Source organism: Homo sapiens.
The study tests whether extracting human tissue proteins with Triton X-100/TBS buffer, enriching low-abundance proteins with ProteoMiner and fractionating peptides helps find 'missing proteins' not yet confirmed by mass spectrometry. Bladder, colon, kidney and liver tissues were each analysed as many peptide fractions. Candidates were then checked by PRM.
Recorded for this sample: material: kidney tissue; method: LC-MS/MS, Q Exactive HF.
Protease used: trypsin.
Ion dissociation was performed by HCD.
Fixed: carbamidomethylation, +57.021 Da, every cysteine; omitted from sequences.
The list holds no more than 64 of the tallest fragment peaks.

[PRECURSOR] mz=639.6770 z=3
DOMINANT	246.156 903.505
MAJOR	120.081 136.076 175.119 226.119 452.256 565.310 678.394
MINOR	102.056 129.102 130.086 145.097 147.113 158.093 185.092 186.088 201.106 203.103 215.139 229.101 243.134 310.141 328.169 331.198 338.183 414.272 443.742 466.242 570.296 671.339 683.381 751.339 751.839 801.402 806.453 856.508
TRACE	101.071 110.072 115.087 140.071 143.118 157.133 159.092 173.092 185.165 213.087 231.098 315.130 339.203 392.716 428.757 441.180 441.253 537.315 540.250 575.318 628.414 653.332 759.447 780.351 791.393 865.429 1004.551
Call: ETPMVLELTPQIVQYR - 99%
Molecular formula: C86H141N21O26S; Bond coverage: 10 of 15; Taxon: Homo sapiens
Matched peaks:
m/z 101.071: Imm-Q
m/z 102.056: a1
m/z 136.076: Imm-Y
m/z 158.093: y1-NH3
m/z 175.119: y1
m/z 201.106: int(PM-CO)
m/z 203.103: a2
m/z 213.087: b2-H2O
m/z 215.139: int(LT)
m/z 226.119: int(PQ)
m/z 229.101: int(PM)
m/z 231.098: b2
m/z 243.134: int(LE)
m/z 310.141: b3-H2O
m/z 328.169: int(PMV)
m/z 338.183: y2
m/z 339.203: int(PQI)
m/z 441.180: b4-H2O
m/z 441.253: int(PMVL)
m/z 443.742: y7-NH3 2+
m/z 452.256: y7 2+
m/z 466.242: y3
m/z 540.250: b5-H2O
m/z 565.310: y4
m/z 570.296: int(PMVLE)
m/z 653.332: b6-H2O
m/z 671.339: b6
m/z 678.394: y5
m/z 683.381: int(PMVLEL)
m/z 806.453: y6
m/z 903.505: y7
m/z 1004.551: y8